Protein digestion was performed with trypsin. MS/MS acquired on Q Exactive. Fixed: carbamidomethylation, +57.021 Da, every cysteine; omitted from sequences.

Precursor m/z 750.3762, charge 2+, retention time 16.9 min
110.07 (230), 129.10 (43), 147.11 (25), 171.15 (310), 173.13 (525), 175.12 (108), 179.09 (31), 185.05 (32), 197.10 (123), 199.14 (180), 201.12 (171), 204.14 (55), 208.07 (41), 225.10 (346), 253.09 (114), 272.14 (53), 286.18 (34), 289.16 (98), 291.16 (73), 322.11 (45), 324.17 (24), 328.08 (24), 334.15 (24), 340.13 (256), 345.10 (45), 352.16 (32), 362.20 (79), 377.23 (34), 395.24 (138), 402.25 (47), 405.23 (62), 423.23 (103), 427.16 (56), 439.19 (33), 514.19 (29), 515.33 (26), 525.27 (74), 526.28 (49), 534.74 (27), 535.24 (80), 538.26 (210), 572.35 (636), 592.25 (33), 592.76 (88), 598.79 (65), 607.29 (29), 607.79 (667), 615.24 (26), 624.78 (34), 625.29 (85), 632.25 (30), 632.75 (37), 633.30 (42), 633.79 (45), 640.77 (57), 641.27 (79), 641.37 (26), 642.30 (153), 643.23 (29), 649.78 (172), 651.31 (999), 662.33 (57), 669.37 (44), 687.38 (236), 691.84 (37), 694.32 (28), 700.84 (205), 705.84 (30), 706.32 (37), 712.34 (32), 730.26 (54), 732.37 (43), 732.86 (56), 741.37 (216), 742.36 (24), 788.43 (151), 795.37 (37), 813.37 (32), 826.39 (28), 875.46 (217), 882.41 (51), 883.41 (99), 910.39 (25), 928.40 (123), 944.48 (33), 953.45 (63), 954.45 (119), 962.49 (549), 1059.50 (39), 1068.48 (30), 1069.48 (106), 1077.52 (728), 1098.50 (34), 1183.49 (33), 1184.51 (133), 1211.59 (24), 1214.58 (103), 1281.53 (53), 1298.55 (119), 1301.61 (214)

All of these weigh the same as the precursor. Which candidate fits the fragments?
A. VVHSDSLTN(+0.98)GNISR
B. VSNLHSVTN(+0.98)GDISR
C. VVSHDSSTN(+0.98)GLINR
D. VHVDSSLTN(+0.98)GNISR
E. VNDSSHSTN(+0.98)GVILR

Candidate C, VVSHDSSTN(+0.98)GLINR.

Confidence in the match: 99%
Peak annotations:
  175.12 y1
  289.16 y2
  402.25 y3
  515.33 y4
  572.35 y5
  687.38 y6
  788.43 y7
  875.46 y8
  962.49 y9
  1077.52 y10
  1214.58 y11
  607.79 y11^2+
  1301.61 y12
  651.31 y12^2+
  700.84 y13^2+
  199.14 b2
  286.18 b3
  423.23 b4
  538.26 b5
  625.29 b6
  813.37 b8
  928.40 b9
  1098.50 b11
  1211.59 b12
  272.14 y2-NH3
  944.48 y9-H2O
  1059.50 y10-H2O
  598.79 y11-H2O^2+
  642.30 y12-H2O^2+
  691.84 y13-H2O^2+
  405.23 b4-H2O
  607.29 b6-H2O
  694.32 b7-H2O
  795.37 b8-H2O
  910.39 b9-H2O
  171.15 a2
  395.24 a4
  741.37 precursor-H2O^2+
  197.10 SH-CO internal
  225.10 SH internal
  253.09 HD internal
  322.11 SHD-H2O internal
  324.17 VSH internal
  340.13 SHD internal
  427.16 SHDS internal
  439.19 VSHD internal
  110.07 H immonium